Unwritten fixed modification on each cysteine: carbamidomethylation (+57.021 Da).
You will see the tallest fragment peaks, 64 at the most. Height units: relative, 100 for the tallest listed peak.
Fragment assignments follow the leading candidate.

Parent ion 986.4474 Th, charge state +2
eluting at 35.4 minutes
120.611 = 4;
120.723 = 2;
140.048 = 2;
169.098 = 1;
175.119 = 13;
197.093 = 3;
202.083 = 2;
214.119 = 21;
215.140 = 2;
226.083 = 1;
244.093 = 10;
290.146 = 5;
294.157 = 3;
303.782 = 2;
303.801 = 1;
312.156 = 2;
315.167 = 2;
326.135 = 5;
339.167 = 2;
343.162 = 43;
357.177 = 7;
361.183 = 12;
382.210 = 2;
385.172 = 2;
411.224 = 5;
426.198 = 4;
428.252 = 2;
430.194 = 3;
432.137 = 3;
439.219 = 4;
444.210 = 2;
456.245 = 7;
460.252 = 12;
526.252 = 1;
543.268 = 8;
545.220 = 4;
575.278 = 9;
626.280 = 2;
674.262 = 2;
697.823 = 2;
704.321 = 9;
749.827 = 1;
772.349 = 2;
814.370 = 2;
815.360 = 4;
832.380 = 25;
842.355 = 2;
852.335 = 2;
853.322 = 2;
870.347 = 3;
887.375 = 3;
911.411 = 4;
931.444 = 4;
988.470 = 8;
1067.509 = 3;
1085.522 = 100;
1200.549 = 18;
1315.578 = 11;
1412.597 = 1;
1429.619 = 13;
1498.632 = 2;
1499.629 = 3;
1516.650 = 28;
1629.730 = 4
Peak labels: 175.119 (y(1)) | 197.093 (b(2)-NH3) | 202.083 (internal SN) | 214.119 (b(2)) | 226.083 (internal NE-H2O) | 244.093 (internal NE) | 290.146 (y(2)) | 315.167 (a(3)) | 326.135 (b(3)-NH3) | 339.167 (internal NEL-H2O) | 343.162 (b(3)) | 357.177 (internal NEL) | 361.183 (y(3)) | 382.210 (internal PGVQ) | 428.252 (a(4)) | 430.194 (internal LSND) | 432.137 (internal SNDD) | 439.219 (b(4)-NH3) | 444.210 (internal NELS) | 456.245 (b(4)) | 460.252 (y(4)) | 526.252 (b(5)-NH3) | 575.278 (y(5)) | 626.280 (internal PGVQED) | 704.321 (y(6)) | 749.827 (y(14)-H2O(2+)) | 772.349 (b(7)) | 814.370 (y(7)-H2O) | 832.380 (y(7)) | 870.347 (b(8)-NH3) | 887.375 (b(8)) | 931.444 (y(8)) | 988.470 (y(9)) | 1067.509 (y(10)-H2O) | 1085.522 (y(10)) | 1200.549 (y(11)) | 1315.578 (y(12)) | 1412.597 (y(13)-NH3) | 1429.619 (y(13)) | 1498.632 (y(14)-H2O) | 1499.629 (y(14)-NH3) | 1516.650 (y(14)) | 1629.730 (y(15))
Possible identities:
1) VNELSNDDPGVQEDVADR (prob. 99%)
Molecular formula: C79H126N24O35; Precursor mass error: -0.8 ppm; Cleavages seen: 16 of 17

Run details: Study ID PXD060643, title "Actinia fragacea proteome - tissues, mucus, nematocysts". Source species: Actinia fragacea. Experimental condition: extract: SDT buffer protein extract, trypsin digest. Digestion: trypsin. The fragmentation method was HCD, and the measurements were made on Q Exactive HF.